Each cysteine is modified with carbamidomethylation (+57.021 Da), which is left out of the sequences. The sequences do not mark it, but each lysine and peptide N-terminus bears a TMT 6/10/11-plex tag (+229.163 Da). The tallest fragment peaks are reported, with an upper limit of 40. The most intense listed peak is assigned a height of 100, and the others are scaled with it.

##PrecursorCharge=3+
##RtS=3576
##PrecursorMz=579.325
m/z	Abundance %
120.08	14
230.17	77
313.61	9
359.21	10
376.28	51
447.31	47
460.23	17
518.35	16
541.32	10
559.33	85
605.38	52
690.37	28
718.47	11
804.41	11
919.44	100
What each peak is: y1 +K at 376.28, y2 +A at 447.31, y3 +A at 518.35, y4 +S at 605.38, y5 +I at 718.47, b1 +E at 359.21, b3 +LS at 559.33, b4 +M at 690.37, b5 +N at 804.41, b6 +D at 919.44, b3-H2O at 541.32, cleaved tag at 230.17
Sequences that fit:
- ELSMNDVISAAK - 99%
Bonds covered: 10 of 11
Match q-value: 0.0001
Protein match: Bile salt export pump (abcb11b, A0A8M1RNN7)
Species: Danio rerio
Precursor neutral mass: 1734.953 Da

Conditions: The material is from Danio rerio. Cleavage enzyme: trypsin. The mass spectrometer used for acquisition was Q Exactive.